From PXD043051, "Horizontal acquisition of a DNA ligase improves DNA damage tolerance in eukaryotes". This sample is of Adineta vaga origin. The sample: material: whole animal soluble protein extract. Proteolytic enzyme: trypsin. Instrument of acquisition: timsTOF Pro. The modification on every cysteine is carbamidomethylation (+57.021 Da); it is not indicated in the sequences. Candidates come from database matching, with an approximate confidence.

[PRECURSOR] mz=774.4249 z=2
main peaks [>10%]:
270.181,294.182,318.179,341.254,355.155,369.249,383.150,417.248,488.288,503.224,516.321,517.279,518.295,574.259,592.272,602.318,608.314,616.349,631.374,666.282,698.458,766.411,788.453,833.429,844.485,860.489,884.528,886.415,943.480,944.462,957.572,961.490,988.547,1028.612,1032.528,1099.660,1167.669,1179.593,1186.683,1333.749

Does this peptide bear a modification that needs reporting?
None.

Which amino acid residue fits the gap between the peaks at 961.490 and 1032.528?
The gap amounts to 71.038; the matching residue is alanine (A) at residue mass 71.037.

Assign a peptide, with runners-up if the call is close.
VVAVFAQGPAWQFK - 0.99

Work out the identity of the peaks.
270.181 -> b3, 294.182 -> y2, 318.179 -> int(AVF), 341.254 -> a4, 369.249 -> b4, 417.248 -> int(VAVF), 516.321 -> b5, 608.314 -> y4, 833.429 -> y7, 944.462 -> y8-NH3, 961.490 -> y8, 1032.528 -> y9, 1179.593 -> y10
Another precursor seems to contribute: MGGHPWWPSLIIR (2+, m/z 775.41): 383.150 -> b4, 666.282 -> b6, 698.458 -> y6, 884.528 -> y7, 1167.669 -> y9